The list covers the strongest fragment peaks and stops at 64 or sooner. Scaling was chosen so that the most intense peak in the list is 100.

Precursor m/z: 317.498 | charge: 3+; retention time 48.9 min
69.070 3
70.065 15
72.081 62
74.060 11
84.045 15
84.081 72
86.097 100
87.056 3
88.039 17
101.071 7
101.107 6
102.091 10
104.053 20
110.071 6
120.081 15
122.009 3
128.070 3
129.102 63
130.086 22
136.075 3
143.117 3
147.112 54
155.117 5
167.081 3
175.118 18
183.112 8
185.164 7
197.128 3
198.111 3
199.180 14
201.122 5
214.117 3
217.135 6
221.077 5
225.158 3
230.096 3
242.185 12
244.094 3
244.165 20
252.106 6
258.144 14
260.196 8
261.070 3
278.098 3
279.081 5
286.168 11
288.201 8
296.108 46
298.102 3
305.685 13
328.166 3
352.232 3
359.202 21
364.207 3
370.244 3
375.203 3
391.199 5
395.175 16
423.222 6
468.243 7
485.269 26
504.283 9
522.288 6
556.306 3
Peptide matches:
1. KLQDAVC[Methylthio]K	firm, 99%
Elemental formula: C39H71N11O12S2
Calculated mass: 949.4725 Da
Stretches of unproven order: K1-L2
Fragment matches:
69.070 3 ?
70.065 15 ?
72.081 62 Imm-V
74.060 11 y1^2
84.045 15 Imm-Q-NH3
84.081 72 Imm-K-NH3
86.097 100 Imm-L/I
87.056 3 ?
88.039 17 Imm-D
101.071 7 Imm-Q
101.107 6 a1
102.091 10 ?
104.053 20 ?
110.071 6 ?
120.081 15 ?
122.009 3 ?
128.070 3 ?
129.102 63 y1-H2O
130.086 22 y1-NH3
136.075 3 ?
143.117 3 ?
147.112 54 y1
155.117 5 ?
167.081 3 ?
175.118 18 ?
183.112 8 ?
185.164 7 ?
197.128 3 ?
198.111 3 ?
199.180 14 ?
201.122 5 ?
214.117 3 ?
217.135 6 ?
221.077 5 ?
225.158 3 b2-NH3
230.096 3 ?
242.185 12 b2
244.094 3 internal QD
244.165 20 ?
252.106 6 ?
258.144 14 ?
260.196 8 ?
261.070 3 ?
278.098 3 y2-H2O
279.081 5 y2-NH3
286.168 11 ?
288.201 8 ?
296.108 46 y2
298.102 3 ?
305.685 13 ?
328.166 3 ?
352.232 3 b3-H2O
359.202 21 ?
364.207 3 ?
370.244 3 b3
375.203 3 ?
391.199 5 ?
395.175 16 y3
423.222 6 ?
468.243 7 b4-NH3
485.269 26 b4
504.283 9 ?
522.288 6 ?
556.306 3 b5

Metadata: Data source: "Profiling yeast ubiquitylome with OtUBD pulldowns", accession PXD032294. Material from Saccharomyces cerevisiae was analysed. Sample conditions: material: whole cell lysate, affinity pulldown eluate; medium: YPD; time: mid-exponential phase. The protease used was trypsin. MS used: Q Exactive.